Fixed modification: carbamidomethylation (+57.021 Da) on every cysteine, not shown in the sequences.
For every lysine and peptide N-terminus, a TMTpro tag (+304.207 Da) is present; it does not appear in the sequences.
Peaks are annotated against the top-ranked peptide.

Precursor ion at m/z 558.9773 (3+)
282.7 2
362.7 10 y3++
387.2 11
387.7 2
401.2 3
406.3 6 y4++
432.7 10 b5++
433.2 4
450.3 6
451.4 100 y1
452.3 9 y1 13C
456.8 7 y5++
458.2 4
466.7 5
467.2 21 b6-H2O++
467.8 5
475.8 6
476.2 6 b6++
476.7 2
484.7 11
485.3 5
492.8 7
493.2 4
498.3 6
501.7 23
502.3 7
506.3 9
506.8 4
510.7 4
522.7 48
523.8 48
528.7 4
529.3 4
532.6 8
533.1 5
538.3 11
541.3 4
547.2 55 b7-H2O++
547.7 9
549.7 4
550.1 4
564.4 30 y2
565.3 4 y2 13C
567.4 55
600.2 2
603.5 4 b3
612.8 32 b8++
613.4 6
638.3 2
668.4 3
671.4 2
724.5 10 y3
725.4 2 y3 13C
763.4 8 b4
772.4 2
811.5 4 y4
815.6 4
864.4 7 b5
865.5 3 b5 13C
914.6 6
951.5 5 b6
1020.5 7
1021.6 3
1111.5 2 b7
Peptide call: LNACTSCIK
Match probability: 99%
PTMs: only the fixed ones
Calculated monoisotopic mass: 1673.9090 Da
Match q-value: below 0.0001
Protein match: Large ribosomal subunit protein bL28 (rpmB, A0A291QH45)
Residues: 47-55
Protein's organism: Streptomyces formicae

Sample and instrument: Taxon: Streptomyces formicae. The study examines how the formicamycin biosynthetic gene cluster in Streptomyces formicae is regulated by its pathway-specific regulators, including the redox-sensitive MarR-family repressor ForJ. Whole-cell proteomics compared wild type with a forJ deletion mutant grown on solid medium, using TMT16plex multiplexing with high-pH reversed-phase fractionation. Sample details: material: whole-cell biomass; medium: SFM agar; time: 5 days growth. Cleaved with trypsin. Instrument: Orbitrap Eclipse (fragmentation by CID). Fragments were measured at unit resolution, so match them within 0.5 m/z.